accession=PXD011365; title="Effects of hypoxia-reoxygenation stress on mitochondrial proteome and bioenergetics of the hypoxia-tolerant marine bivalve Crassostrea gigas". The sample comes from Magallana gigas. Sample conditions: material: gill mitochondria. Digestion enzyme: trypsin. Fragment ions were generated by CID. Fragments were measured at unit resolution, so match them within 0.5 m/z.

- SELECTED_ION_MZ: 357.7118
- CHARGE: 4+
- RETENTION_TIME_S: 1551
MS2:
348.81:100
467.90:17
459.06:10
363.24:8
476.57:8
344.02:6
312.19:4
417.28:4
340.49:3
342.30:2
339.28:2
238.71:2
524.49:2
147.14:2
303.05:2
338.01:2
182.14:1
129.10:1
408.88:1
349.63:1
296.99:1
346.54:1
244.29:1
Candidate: EKLNRPLTLSEK
Posterior probability: 0.90
PTMs: none; Molecular formula: C62H110N18O20; Calculated monoisotopic mass: 1426.8144 Da; Precursor error: +2.6 ppm; Intensity explained: 19%; Bonds covered: 3 of 11; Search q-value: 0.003; Order not shown by the fragments: E1-T8, S10-E11
Matched peaks: 147.14 -> y1+, 238.71 -> y4++, 363.24 -> y3+, 417.28 -> b7-H2O++, 467.90 -> b8-H2O++, 524.49 -> b9-H2O++